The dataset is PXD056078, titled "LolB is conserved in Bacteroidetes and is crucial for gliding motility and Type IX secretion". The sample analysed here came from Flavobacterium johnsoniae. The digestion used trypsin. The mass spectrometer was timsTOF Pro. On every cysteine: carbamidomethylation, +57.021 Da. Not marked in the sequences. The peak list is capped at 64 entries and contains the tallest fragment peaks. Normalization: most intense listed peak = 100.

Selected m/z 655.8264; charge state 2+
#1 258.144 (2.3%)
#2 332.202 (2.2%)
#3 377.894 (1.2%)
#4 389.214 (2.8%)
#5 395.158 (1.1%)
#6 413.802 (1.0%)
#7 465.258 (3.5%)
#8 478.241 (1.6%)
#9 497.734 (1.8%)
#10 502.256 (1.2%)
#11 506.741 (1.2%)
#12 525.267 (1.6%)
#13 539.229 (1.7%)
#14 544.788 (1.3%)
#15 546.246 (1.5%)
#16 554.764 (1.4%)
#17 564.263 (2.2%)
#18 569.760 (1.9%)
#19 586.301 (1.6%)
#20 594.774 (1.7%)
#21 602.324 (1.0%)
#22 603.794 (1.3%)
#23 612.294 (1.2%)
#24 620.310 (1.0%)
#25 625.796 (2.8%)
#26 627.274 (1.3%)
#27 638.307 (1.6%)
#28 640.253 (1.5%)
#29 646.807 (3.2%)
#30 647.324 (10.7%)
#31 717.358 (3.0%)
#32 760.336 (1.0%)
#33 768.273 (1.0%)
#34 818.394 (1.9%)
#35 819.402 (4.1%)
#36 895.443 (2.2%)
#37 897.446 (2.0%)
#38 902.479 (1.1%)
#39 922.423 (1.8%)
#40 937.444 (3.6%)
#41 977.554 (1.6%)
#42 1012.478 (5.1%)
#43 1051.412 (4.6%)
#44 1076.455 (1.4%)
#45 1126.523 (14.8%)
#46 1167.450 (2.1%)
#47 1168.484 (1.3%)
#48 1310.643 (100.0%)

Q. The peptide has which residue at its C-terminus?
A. Lysine (K).

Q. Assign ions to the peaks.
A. 389.21 y4+; 602.32 y6+; 717.36 y7+; 818.39 y8+; 478.24 y9++; 1012.48 y10+; 506.74 y10++; 1126.52 y11+; 620.31 y12++; 922.42 b9+; 937.44 y9-H2O+; 497.73 y10-H2O++; 554.76 y11-H2O++; 1076.46 b11-NH3+; 647.32 prec-NH3++; 1310.64 prec+

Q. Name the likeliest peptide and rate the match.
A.
* AINGHTDNVGNAK - 99%

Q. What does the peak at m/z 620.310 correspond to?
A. The ion y12++ gives the peak at m/z 620.310; it corresponds to the last 12 residues (INGHTDNVGNAK), charge 2+.

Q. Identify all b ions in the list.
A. b9.